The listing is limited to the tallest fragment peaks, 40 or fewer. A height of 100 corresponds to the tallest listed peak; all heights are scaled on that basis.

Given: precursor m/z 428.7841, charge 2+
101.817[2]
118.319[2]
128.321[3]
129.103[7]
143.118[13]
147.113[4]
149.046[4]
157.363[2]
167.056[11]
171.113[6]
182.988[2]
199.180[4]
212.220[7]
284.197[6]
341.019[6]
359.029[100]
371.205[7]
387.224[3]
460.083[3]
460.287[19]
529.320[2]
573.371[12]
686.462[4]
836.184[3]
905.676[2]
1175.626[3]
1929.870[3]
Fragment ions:
* 460.287 = y4
* 573.371 = y5
* 686.462 = y6
* 171.113 = b2
* 284.197 = b3
* 143.118 = a2
Candidate: GLLISAIR[Methyl]
Reliability: long shot, 35%
Measured neutral mass: 855.554 Da

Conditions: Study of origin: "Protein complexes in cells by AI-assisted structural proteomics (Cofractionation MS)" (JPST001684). Source species: Bacillus subtilis subsp. subtilis str. 168. Conditions of this sample: strain: 168. The digest was prepared with trypsin. The mass spectrometer was Q Exactive.